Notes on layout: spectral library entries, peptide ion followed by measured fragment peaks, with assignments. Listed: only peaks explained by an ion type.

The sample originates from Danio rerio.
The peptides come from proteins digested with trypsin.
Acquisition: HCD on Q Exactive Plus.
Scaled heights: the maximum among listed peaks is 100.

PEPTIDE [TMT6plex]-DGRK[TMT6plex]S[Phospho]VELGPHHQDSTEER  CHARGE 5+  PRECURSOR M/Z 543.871
MZ 110.071 INT 100.0 <imm(H)>
MZ 524.474 INT 77.8 <precursor-H3PO4^5+i>
MZ 524.675 INT 55.8 <precursor-H3PO4^5+2i>
MZ 524.274 INT 48.8 <precursor-H3PO4^5>
MZ 501.216 INT 39.6 <y8^2>
MZ 864.366 INT 35.1 <y7>
MZ 736.308 INT 32.8 <y6>
MZ 304.160 INT 29.8 <y2>
MZ 621.281 INT 21.4 <y5>
MZ 175.118 INT 20.1 <y1>
MZ 572.304 INT 19.6 <b11^3>
MZ 524.875 INT 16.7 <precursor-H3PO4^5+3i>
MZ 345.196 INT 15.5 <b1>
MZ 540.466 INT 14.4 <precursor-NH3^5>
MZ 437.565 INT 12.9 <b7^3>
MZ 540.667 INT 10.6 <precursor-NH3^5+i>
MZ 494.266 INT 9.5 <b9^3>
MZ 847.340 INT 7.5 <y7-NH3>
MZ 691.908 INT 7.4 <b9-H3PO4^2>
MZ 423.681 INT 7.4 <y7-H2O^2>
MZ 102.055 INT 6.4 <imm(E)>
MZ 703.322 INT 6.4 <y12^2>
MZ 230.170 INT 6.3 <tag ion>
MZ 266.124 INT 5.6 <HQ internal>
MZ 1001.421 INT 5.5 <y8>
MZ 526.618 INT 5.2 <b10^3>
MZ 540.867 INT 5.0 <precursor-NH3^5+2i>
Estimated confidence: very strong, 99%

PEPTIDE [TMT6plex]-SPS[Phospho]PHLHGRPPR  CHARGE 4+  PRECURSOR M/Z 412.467
MZ 387.972 INT 100.0 <precursor-H3PO4^4>
MZ 388.223 INT 74.6 <precursor-H3PO4^4+i>
MZ 416.748 INT 54.4 <y7^2>
MZ 485.277 INT 38.7 <y8^2>
MZ 360.206 INT 30.5 <y6^2>
MZ 483.275 INT 29.4 <b3-H3PO4>
MZ 110.071 INT 22.4 <imm(H)>
MZ 317.202 INT 21.0 <b1>
MZ 359.196 INT 16.3 <b5-H3PO4^2>
MZ 175.119 INT 15.7 <y1>
MZ 369.224 INT 13.9 <y3>
MZ 230.170 INT 10.7 <tag ion>
MZ 351.693 INT 9.9 <y6-NH3^2>
MZ 356.204 INT 9.8 <y9^3>
MZ 323.854 INT 7.8 <y8^3>
MZ 251.150 INT 7.1 <HL internal>
MZ 291.677 INT 6.3 <y5^2>
MZ 223.155 INT 5.8 <HL-CO internal>
MZ 112.087 INT 5.6 <imm(R-NH3)>
MZ 565.319 INT 5.5 <y5-NH3>
MZ 235.118 INT 5.5 <PH internal>
MZ 533.804 INT 4.2 <y9^2>
MZ 476.763 INT 3.6 <y8-NH3^2>
MZ 408.235 INT 3.2 <y7-NH3^2>
MZ 157.108 INT 2.7 <y1-H2O>
MZ 568.315 INT 2.7 <y10-H3PO4^2>
MZ 289.207 INT 2.7 <a1>
Estimated confidence: very strong, 99%

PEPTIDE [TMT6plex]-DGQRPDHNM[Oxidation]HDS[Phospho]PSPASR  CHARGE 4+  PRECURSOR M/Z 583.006
MZ 614.325 INT 100.0 <y6>
MZ 449.732 INT 90.8 <b6^2>
MZ 430.241 INT 90.7 <y4>
MZ 110.071 INT 61.8 <imm(H)>
MZ 558.510 INT 58.1 <precursor-H3PO4^4>
MZ 558.761 INT 54.3 <precursor-H3PO4^4+i>
MZ 567.005 INT 45.7 <precursor-CH4SO^4>
MZ 516.898 INT 43.9 <b11^3>
MZ 575.283 INT 41.9 <b8^2>
MZ 567.255 INT 37.7 <precursor-CH4SO^4+i>
MZ 683.346 INT 32.8 <y7-H3PO4>
MZ 798.373 INT 30.1 <y8-H3PO4>
MZ 648.800 INT 22.2 <b9^2>
MZ 517.273 INT 21.9 <y5>
MZ 518.264 INT 20.3 <b7^2>
MZ 175.119 INT 19.3 <y1>
MZ 596.314 INT 18.8 <y6-H2O>
MZ 343.692 INT 18.4 <b4^2>
MZ 345.197 INT 16.8 <b1>
MZ 383.857 INT 16.4 <b8^3>
MZ 253.093 INT 12.3 <DH internal>
MZ 399.690 INT 11.7 <y8-H3PO4^2>
MZ 432.869 INT 11.5 <b9^3>
MZ 478.556 INT 10.9 <b10^3>
MZ 578.753 INT 10.5 <precursor-NH3^4>
MZ 307.666 INT 10.3 <y6^2>
MZ 413.213 INT 9.2 <y4-NH3>
MZ 499.263 INT 8.1 <y5-H2O>
Estimated confidence: very strong, 98%

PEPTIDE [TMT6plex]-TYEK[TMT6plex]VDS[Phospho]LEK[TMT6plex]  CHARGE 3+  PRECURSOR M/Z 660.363
MZ 627.702 INT 100.0 <precursor-H3PO4^3>
MZ 230.170 INT 19.4 <tag ion>
MZ 597.841 INT 15.1 <b6^2>
MZ 376.275 INT 8.5 <y1>
MZ 687.422 INT 5.9 <y4-H3PO4>
MZ 632.352 INT 5.9 <b7-H3PO4^2>
MZ 654.357 INT 3.9 <precursor-H2O^3>
MZ 618.406 INT 3.7 <y3>
MZ 102.056 INT 3.7 <imm(E)>
MZ 490.794 INT 3.2 <b4^2>
MZ 331.217 INT 3.0 <b1>
MZ 540.327 INT 2.5 <b5^2>
MZ 505.317 INT 2.3 <y2>
MZ 775.945 INT 2.0 <y9-H3PO4^2>
MZ 623.319 INT 2.0 <b3>
MZ 753.413 INT 1.8 <b9-H3PO4^2>
MZ 629.891 INT 1.7 <y7-H3PO4^2>
MZ 802.445 INT 1.5 <y5-H3PO4>
Estimated confidence: very strong, 99%

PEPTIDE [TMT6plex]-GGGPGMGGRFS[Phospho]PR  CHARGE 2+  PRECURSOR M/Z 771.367
MZ 722.375 INT 100.0 <precursor-H3PO4^2>
MZ 272.171 INT 12.3 <y2>
MZ 1172.580 INT 8.2 <b11-H3PO4>
MZ 230.170 INT 4.6 <tag ion>
MZ 586.793 INT 2.9 <b11-H3PO4^2>
MZ 762.854 INT 2.6 <precursor-NH3^2>
MZ 175.119 INT 2.1 <y1>
MZ 401.233 INT 2.0 <b3>
MZ 344.212 INT 1.5 <b2>
MZ 762.360 INT 1.5 <precursor-H2O^2>
MZ 686.352 INT 1.4 <b6>
MZ 287.191 INT 1.3 <b1>
MZ 1043.520 INT 1.3 <y10-H3PO4>
MZ 112.086 INT 1.2 <imm(R-NH3)>
MZ 488.259 INT 1.2 <y4-H3PO4>
MZ 635.321 INT 1.2 <b12-H3PO4^2>
MZ 956.491 INT 1.1 <b9>
MZ 341.191 INT 1.0 <y3-H3PO4>
Estimated confidence: very strong, 99%

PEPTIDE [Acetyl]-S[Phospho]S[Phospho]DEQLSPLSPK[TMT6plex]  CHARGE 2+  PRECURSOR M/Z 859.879
MZ 770.490 INT 100.0 <y5>
MZ 473.325 INT 90.7 <y2>
MZ 857.522 INT 52.2 <y6>
MZ 560.356 INT 39.9 <y3>
MZ 651.160 INT 36.3 <b5-H3PO4>
MZ 376.272 INT 19.2 <y1>
MZ 523.103 INT 18.1 <b4-H3PO4>
MZ 764.243 INT 13.7 <b6-H3PO4>
MZ 970.605 INT 11.0 <y7>
MZ 230.168 INT 10.9 <tag ion>
MZ 540.129 INT 10.4 <S[Phospho]DEQ internal>
MZ 394.062 INT 4.2 <b3-H3PO4>
MZ 673.435 INT 4.0 <y4>
MZ 542.346 INT 3.9 <y3-H2O>
MZ 752.478 INT 3.5 <y5-H2O>
MZ 329.179 INT 3.4 <QLS internal>
MZ 851.276 INT 3.2 <b7-H3PO4>
MZ 311.168 INT 3.2 <QLS-H2O internal>
MZ 298.174 INT 2.7 <LSP internal>
MZ 242.148 INT 2.5 <QL internal>
MZ 258.106 INT 1.7 <EQ internal>
MZ 201.121 INT 1.6 <LS internal>
Estimated confidence: very strong, 99%